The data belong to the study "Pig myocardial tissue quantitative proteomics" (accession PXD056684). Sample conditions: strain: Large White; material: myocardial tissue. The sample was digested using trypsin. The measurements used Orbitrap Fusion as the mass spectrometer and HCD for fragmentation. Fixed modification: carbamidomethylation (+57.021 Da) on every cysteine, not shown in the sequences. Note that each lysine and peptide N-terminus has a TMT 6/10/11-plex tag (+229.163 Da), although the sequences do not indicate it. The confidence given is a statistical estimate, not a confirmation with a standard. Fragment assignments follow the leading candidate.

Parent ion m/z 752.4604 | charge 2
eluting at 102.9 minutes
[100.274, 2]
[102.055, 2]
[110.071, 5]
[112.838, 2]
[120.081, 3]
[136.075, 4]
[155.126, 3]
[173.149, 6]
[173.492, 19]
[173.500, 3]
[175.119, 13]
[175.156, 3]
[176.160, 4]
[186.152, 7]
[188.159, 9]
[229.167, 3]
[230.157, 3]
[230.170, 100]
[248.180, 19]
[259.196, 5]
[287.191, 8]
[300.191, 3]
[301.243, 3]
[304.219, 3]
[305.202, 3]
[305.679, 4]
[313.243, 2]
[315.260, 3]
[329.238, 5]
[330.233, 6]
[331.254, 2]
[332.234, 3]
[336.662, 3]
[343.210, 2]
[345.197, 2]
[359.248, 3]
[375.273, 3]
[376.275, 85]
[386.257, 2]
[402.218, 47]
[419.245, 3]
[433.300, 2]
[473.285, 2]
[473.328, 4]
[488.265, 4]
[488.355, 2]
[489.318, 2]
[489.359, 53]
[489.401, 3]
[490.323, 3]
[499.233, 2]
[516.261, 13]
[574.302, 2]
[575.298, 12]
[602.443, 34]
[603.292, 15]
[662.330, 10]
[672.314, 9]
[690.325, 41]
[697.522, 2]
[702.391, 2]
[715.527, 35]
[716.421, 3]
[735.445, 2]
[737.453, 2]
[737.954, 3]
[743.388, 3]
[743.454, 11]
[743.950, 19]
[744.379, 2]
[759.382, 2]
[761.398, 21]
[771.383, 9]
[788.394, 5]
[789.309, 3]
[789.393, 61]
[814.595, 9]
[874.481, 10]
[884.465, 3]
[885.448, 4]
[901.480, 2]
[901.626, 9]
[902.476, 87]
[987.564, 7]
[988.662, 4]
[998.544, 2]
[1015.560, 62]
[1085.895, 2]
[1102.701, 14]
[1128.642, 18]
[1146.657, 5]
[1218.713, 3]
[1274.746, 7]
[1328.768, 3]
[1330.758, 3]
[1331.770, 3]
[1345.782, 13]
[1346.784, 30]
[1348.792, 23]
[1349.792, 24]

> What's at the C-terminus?
K (lysine).

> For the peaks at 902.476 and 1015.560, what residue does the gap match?
gap=113.084; residue=leucine or isoleucine (L/I); residue mass=113.084

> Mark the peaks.
376.275 -> y1+ +K; 489.359 -> y2+ +I; 602.443 -> y3+ +I; 715.527 -> y4+ +L; 814.595 -> y5+ +V; 901.626 -> y6+ +S; 988.662 -> y7+ +S; 1102.701 -> y8+ +N; 287.191 -> b1+ +G; 402.218 -> b2+ +D; 516.261 -> b3+ +N; 603.292 -> b4+ +S; 690.325 -> b5+ +S; 789.393 -> b6+ +V; 902.476 -> b7+ +L; 1015.560 -> b8+ +I; 1128.642 -> b9+ +I; 359.248 -> y1-NH3+; 499.233 -> b3-NH3+; 672.314 -> b5-H2O+; 771.383 -> b6-H2O+; 884.465 -> b7-H2O+; 885.448 -> b7-NH3+; 259.196 -> a1+; 488.265 -> a3+; 575.298 -> a4+; 662.330 -> a5+; 761.398 -> a6+; 874.481 -> a7+; 987.564 -> a8+; 743.454 -> precursor-H2O++; 743.950 -> precursor-NH3++; 300.191 -> internal SVL; 230.170 -> whole tag

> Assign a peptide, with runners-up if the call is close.
GDNSSVLIIK
Certainty: 0.99
Lower-ranked matches: n/a